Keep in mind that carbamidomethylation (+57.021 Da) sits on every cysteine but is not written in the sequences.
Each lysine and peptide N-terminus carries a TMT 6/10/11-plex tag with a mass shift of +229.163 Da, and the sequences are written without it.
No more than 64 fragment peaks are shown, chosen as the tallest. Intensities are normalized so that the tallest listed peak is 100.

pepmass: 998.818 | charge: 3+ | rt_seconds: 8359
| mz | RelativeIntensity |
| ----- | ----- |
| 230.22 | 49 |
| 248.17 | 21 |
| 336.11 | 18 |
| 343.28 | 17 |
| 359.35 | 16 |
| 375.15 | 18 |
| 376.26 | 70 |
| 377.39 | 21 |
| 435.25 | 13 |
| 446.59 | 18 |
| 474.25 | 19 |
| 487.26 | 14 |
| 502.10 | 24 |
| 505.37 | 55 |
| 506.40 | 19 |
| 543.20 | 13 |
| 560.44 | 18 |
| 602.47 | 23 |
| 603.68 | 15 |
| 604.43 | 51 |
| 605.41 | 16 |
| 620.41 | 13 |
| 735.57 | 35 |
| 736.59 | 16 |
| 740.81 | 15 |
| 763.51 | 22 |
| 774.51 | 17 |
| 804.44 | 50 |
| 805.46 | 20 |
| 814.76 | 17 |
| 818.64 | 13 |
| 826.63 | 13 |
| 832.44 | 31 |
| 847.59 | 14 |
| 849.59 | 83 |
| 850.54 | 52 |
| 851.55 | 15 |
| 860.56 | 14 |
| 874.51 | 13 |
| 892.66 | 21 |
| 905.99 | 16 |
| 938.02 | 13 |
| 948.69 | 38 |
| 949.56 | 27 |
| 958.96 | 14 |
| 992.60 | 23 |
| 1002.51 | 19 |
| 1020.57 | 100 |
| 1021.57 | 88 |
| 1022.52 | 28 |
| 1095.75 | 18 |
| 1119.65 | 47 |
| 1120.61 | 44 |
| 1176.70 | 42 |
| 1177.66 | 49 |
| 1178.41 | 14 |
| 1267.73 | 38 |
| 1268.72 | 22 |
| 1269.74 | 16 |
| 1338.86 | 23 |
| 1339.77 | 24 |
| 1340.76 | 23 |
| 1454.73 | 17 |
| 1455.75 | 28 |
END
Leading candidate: IMQS(+27.99)SSEVGYDAMAGDFVNMVEK
Estimated probability: 55%
Other contenders: IMQSS(+27.99)SEVGYDAMAGDFVNMVEK (30%); another sequence or form (15%)
Too few site-determining ions to place the modification firmly.
Measured neutral mass: 2993.432 Da
Marked peaks under the best match:
b1	343.28
y1-NH3 or b4^2	359.35
y1	376.26
y1 13C	377.39
b2	474.25
y2	505.37
y2 13C	506.40
b3	602.47
y3	604.43
y3 13C	605.41
y4	735.57
y4 13C	736.59
b12^2	763.51
b5	804.44
b5 13C	805.46
y5	849.59
y5 13C	850.54
b6-NH3	874.51
y6	948.69
y6 13C	949.56
a7	992.60
b7-H2O	1002.51
b7	1020.57
y7	1095.75
b8	1119.65
b9	1176.70
y9	1267.73
y9 13C	1268.72
y10	1338.86
b10	1339.77
b10 13C	1340.76
b11	1454.73

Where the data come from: This one is from Homo sapiens. Digestion of the proteins employed trypsin. Recorded with HCD fragmentation (instrument: Orbitrap Fusion). Low-resolution MS/MS; allow 0.5 m/z on fragment masses.